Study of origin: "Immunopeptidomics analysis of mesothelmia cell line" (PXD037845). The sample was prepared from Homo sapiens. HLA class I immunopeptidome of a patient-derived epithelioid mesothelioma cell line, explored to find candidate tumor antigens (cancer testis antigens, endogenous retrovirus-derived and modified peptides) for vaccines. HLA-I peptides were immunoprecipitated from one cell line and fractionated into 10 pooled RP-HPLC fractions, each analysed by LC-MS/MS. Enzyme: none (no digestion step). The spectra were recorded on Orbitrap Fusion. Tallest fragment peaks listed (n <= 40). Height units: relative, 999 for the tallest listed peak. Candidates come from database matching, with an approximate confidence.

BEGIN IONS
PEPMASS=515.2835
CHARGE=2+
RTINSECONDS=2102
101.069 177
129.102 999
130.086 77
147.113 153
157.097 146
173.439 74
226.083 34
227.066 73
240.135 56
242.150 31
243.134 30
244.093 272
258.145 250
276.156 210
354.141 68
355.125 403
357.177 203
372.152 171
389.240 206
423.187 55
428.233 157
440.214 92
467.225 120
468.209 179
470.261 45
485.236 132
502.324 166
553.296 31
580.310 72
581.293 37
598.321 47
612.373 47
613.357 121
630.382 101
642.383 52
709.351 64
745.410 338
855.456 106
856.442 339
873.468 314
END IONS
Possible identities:
1. GVQDQLIEK (0.99)
Theoretical neutral mass: 1028.5502 Da
Error: +2.2 ppm
Explained intensity: 74%
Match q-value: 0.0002
Order taken from the database: G1-V2
What each peak is:
129.102	a2
130.086	y1-NH3
147.113	y1
157.097	b2
242.150	QL internal
243.134	IE internal
244.093	QD internal
258.145	y2-H2O
276.156	y2
357.177	DQL internal
372.152	QDQ internal
389.240	y3
428.233	y7-H2O^2
470.261	DQLI internal
485.236	QDQL internal
502.324	y4
612.373	y5-H2O
613.357	y5-NH3
630.382	y5
745.410	y6
855.456	y7-H2O
856.442	y7-NH3
873.468	y7